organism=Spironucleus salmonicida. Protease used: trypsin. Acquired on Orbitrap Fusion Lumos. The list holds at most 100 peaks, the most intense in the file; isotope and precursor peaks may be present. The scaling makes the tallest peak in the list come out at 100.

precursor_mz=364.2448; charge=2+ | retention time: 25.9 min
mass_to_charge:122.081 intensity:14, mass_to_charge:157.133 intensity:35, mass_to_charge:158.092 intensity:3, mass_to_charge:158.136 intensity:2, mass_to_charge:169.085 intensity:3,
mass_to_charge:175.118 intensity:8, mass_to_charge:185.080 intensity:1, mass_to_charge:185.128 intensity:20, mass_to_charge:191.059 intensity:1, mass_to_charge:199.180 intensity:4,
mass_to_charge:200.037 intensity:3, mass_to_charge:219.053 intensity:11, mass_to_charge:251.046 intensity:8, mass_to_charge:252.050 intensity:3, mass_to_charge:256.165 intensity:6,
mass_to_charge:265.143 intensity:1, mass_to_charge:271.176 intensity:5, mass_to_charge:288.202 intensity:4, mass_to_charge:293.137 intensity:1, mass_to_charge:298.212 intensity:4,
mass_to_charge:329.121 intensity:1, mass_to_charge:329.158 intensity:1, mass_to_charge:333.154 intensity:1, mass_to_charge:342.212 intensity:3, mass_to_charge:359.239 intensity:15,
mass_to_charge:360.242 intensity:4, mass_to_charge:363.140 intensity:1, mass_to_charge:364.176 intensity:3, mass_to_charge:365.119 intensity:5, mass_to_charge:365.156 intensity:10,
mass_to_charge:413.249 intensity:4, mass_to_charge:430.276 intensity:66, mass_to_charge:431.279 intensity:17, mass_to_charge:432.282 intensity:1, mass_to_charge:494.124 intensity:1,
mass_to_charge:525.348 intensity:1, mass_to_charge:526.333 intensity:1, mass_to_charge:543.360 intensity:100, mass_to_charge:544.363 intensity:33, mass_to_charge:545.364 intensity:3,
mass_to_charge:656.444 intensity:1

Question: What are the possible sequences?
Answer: ALLAALR
Reliability: near certain, 99%

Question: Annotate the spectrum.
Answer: 175.118 y1; 288.202 y2; 359.239 y3; 430.276 y4; 543.360 y5; 656.444 y6; 185.128 b2; 298.212 b3; 158.092 y1-NH3; 271.176 y2-NH3; 342.212 y3-NH3; 413.249 y4-NH3; 526.333 y5-NH3; 157.133 a2; 256.165 internal LAA; 158.136 a2 isotope; 360.242 y3 isotope; 431.279 y4 isotope; 432.282 y4 2nd isotope; 544.363 y5 isotope; 545.364 y5 2nd isotope